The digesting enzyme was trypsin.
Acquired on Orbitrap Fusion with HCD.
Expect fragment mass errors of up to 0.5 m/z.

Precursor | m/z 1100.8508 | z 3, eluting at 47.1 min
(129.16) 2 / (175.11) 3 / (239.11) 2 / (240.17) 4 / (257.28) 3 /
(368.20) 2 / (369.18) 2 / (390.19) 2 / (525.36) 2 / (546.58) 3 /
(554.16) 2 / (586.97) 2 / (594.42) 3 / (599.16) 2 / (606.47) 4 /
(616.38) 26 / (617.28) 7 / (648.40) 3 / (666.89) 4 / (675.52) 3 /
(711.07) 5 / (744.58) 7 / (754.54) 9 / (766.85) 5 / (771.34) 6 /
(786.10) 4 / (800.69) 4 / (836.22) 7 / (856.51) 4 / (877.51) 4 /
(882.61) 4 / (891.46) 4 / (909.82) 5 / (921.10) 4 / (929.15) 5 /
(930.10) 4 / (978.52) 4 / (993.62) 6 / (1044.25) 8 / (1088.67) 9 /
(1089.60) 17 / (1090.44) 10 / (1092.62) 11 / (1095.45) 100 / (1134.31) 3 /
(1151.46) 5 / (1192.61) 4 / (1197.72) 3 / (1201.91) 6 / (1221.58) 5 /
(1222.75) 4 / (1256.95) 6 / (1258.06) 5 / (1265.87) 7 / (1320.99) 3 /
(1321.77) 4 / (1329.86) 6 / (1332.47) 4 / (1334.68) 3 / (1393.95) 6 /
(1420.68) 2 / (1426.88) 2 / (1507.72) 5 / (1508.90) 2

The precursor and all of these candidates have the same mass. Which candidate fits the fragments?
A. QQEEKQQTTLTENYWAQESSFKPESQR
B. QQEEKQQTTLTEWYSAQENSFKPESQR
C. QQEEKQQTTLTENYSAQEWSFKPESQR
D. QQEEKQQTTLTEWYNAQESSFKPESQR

B, i.e. QQEEKQQTTLTEWYSAQENSFKPESQR. The b and y ions that match come to 16 for A, 25 for B, 17 for C and 19 for D.

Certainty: confident, 99%
Fragment assignments: y1+ +R at 175.11; y3+ +SQ at 390.19; y5+ +PE at 616.38; y6+ +K at 744.58; y7+ +F at 891.46; y8+ +S at 978.52; y9+ +N at 1092.62; y10+ +E at 1221.58; y11++ +Q at 675.52; y12+ +A at 1420.68; y12++ at 711.07; y13+ +S at 1507.72; y13++ at 754.54; y15++ +WY at 929.15; y16++ +E at 993.62; y17++ +T at 1044.25; y21++ at 1265.87; y22++ +Q at 1329.86; y23++ +K at 1393.95; b2+ +QQ at 257.28; b6+ at 771.34; y20-H2O++ at 1192.61; b2-H2O+ at 239.11; b2-NH3+ at 240.17; b3-H2O+ at 368.20; y5+ M+1 at 617.28; y10+ M+1 at 1222.75; y13+ M+1 at 1508.90